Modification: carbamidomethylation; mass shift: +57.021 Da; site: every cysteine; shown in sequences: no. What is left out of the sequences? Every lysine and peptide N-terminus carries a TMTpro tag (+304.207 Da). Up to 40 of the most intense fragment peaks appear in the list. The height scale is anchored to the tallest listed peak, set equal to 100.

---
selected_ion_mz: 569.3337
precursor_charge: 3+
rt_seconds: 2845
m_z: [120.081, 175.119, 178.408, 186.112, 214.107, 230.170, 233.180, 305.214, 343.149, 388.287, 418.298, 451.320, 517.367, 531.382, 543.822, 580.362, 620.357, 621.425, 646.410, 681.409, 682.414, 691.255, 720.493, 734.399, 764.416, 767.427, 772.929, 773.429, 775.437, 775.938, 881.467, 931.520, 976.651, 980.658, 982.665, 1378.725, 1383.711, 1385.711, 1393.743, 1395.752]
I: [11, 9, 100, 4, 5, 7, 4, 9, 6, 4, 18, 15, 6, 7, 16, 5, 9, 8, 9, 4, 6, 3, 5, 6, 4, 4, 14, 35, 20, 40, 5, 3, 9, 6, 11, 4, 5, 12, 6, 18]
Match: SLDNFFAKR
Confidence: good
PTMs: only the fixed ones
Elemental formula: C66[13C]14H126N16[15N]4O20
Monoisotopic mass: 1704.9808 Da
Precursor error: -0.9 ppm
Share of listed intensity explained: 14%
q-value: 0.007
Taxon: Homo sapiens
Explained peaks: {"y(1) +R": 175.119, "y(6)++": 543.822, "b(3) +SLD": 620.357, "b(4) +N": 734.399, "b(5) +F": 881.467, "F immonium": 120.081, "cleaved tag": 305.214}

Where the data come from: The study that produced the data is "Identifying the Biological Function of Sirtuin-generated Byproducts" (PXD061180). The sample was prepared from Homo sapiens. Conditions of this sample: strain: HCT116; material: cell lysate; extract: soluble fraction after 48-58 °C heat gradient; multiplexed treatments: water control, O-acetyl-ADP-ribose, ADP-ribose, nicotinamide, NAD, AMP (1 mM each). The protein sample was treated with trypsin for digestion. Fragmentation: HCD; instrument: Orbitrap Fusion Lumos.